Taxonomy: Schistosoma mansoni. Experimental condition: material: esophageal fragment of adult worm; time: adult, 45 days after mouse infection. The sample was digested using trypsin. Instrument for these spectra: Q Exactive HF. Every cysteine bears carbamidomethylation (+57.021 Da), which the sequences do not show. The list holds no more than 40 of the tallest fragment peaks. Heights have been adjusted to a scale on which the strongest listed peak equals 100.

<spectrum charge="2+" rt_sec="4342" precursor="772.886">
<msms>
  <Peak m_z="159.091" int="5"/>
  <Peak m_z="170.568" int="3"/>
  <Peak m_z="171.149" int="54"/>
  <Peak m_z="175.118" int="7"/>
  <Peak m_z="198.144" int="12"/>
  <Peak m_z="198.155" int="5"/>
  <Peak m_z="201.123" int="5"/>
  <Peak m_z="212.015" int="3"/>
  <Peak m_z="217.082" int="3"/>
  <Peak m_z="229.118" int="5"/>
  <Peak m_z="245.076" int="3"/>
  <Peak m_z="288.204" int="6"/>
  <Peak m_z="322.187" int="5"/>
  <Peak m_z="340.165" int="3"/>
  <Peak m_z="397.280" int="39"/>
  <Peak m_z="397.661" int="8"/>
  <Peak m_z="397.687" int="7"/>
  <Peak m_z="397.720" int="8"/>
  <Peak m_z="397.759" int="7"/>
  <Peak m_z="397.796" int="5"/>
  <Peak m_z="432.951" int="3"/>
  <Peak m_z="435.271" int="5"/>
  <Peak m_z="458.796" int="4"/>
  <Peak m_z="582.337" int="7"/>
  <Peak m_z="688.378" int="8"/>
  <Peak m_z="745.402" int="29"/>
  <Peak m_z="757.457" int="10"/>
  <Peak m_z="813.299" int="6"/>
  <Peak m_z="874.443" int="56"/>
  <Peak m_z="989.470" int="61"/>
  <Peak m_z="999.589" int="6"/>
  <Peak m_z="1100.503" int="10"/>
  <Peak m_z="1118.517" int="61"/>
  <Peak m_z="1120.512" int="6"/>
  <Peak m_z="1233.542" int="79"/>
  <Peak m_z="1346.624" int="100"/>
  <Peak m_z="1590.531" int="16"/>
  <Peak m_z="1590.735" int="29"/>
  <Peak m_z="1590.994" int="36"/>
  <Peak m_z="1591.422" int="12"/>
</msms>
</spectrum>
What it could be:
  VVLDEN[Deamidated]EYFLFR (99%)
Mods: deamidation on N6 | Chemical formula: C73H105N15O22 | Theoretical neutral mass: 1543.7559 Da | Explained intensity: 67% | Cleavages seen: 10 of 11 | Species: Schistosoma mansoni | Measured neutral mass: 1543.757 Da | Order taken from the database: none
Peak annotations:
mz,ion
1346.624,y10
1233.542,y9
989.470,y7
1118.517,y8
874.443,y6
171.149,a2
745.402,y5
1100.503,y8-H2O
582.337,y4
175.118,y1
229.118,internal LD
435.271,y3
322.187,y2
201.123,internal LD-CO
245.076,internal DE
217.082,internal DE-CO